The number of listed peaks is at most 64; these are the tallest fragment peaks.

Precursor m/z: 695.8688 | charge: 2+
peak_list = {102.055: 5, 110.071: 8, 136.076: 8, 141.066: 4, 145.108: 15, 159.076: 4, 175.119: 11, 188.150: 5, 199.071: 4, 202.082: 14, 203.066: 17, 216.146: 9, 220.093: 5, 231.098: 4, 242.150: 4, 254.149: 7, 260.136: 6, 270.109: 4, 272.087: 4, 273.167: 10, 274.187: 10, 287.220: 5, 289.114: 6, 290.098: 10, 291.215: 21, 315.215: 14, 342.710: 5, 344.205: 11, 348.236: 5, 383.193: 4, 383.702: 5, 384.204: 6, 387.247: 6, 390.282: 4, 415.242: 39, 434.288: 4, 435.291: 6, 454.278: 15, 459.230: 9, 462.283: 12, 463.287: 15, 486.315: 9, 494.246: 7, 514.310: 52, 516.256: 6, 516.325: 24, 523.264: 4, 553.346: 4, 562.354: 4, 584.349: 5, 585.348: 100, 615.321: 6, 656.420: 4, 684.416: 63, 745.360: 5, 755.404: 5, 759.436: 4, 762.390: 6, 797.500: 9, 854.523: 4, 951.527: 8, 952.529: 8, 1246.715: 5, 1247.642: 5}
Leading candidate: (+144.10)-QAAVAVLGTESNS
Estimated probability: 0.99
Monoisotopic mass: 1389.7222 Da
Mass error: +0.6 ppm
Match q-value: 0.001
Observed mass: 1389.723 Da
Residues whose order the peaks leave open: T9-S11, N12-S13
Fragment ions: 102.055: immonium E; 141.066: int(GT-H2O); 145.108: tag ion; 159.076: int(GT); 202.082: y2-H2O; 203.066: y2-NH3; 220.093: y2; 231.098: int(TE); 242.150: int(AAV); 273.167: b1; 289.114: y3-H2O; 290.098: y3-NH3; 344.205: b2; 387.247: a3; 415.242: b3; 486.315: a4; 514.310: b4; 585.348: b5; 656.420: a6; 684.416: b6; 797.500: b7; 854.523: b8

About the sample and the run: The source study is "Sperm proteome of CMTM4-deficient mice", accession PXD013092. Sampled organism(s): Mus musculus. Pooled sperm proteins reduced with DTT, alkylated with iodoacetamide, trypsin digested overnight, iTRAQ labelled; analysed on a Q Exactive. Proteolysis was carried out with trypsin. Measured on Q Exactive.